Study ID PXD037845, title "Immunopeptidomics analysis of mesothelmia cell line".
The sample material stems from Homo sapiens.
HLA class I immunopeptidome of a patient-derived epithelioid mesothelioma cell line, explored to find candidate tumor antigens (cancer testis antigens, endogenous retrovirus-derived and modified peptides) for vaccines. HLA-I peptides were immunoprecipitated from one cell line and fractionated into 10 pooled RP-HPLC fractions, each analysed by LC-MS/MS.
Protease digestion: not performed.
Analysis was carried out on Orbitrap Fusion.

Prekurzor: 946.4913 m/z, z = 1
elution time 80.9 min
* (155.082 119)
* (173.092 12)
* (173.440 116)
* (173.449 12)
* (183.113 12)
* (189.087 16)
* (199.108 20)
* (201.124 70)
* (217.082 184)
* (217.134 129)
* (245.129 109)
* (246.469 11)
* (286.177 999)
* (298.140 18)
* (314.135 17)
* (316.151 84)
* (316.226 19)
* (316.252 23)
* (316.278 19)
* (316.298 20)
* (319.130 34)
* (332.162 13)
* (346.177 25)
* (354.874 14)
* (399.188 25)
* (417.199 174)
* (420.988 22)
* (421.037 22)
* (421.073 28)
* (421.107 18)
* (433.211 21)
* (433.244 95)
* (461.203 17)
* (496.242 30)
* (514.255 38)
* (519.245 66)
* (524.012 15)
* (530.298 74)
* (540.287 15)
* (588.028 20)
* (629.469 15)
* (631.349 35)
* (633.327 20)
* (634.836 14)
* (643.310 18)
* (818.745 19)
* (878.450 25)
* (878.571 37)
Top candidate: SEVTPFPGI
Confidence in the match: almost certain
Not ruled out: none
Mods: none
Molecular formula: C44H67N9O14
Mass error: +3.5 ppm
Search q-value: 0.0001
Protein match: Dihydrolipoyl dehydrogenase, mitochondrial (DLD, P09622)
Location: 185-193
Ion assignments: 286.18 = y3, 217.08 = b2, 417.20 = b4, 217.13 = int. PF-CO, 155.08 = int. PG, 245.13 = int. PF, 433.24 = y4, 316.15 = b3, 530.30 = y5, 201.12 = int. VT, 514.26 = b5, 631.35 = y6, 496.24 = b5-H2O, 346.18 = int. TPF, 399.19 = b4-H2O, 199.11 = int. TP, 643.31 = b6-H2O, 189.09 = a2, 183.11 = int. VT-H2O